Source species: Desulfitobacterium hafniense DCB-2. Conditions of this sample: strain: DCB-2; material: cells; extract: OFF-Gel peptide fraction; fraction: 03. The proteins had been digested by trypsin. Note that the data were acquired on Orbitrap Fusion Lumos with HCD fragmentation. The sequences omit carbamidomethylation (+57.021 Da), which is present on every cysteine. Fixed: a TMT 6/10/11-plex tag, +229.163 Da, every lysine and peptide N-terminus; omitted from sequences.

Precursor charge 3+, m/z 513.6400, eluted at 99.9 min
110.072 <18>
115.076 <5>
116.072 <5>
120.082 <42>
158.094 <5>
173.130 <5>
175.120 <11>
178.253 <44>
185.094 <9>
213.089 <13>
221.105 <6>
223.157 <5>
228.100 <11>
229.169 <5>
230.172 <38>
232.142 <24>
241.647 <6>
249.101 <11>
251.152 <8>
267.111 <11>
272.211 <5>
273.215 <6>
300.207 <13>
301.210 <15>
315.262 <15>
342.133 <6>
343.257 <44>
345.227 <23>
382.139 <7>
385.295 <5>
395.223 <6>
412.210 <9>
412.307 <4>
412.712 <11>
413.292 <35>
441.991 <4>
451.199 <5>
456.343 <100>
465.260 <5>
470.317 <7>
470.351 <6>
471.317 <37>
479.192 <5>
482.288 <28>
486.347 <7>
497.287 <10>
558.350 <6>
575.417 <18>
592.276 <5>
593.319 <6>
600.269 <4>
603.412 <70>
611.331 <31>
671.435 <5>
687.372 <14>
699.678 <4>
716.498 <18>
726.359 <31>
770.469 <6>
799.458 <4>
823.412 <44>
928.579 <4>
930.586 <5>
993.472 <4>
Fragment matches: [(110.072, "Imm-H"), (120.082, "Imm-F"), (158.094, "y_1-NH3"), (175.120, "y_1"), (185.094, "internal PD-CO"), (213.089, "internal PD"), (223.157, "internal HL-CO"), (230.172, "intact tag"), (232.142, "y_2"), (241.647, "y_4^2"), (249.101, "internal EH-H2O"), (251.152, "internal HL"), (267.111, "internal EH"), (315.262, "a_1"), (342.133, "internal PDE"), (343.257, "b_1"), (345.227, "y_3"), (382.139, "internal DEH"), (412.210, "y_7^2"), (456.343, "b_2"), (465.260, "y_4-NH3"), (479.192, "internal PDEH"), (482.288, "y_4"), (575.417, "a_3"), (592.276, "internal PDEHL"), (593.319, "y_5-H2O"), (603.412, "b_3"), (611.331, "y_5"), (716.498, "b_4"), (726.359, "y_6"), (823.412, "y_7"), (928.579, "b_6")]
Likeliest peptide: ILFLPDEHLGR 99%
Modifications: only the fixed ones | Monoisotopic mass: 1537.8820 Da | Mass error: +10.5 ppm | Cleavages seen: 10 of 10 | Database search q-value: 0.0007 | Species: Desulfitobacterium hafniense | Order taken from the database: none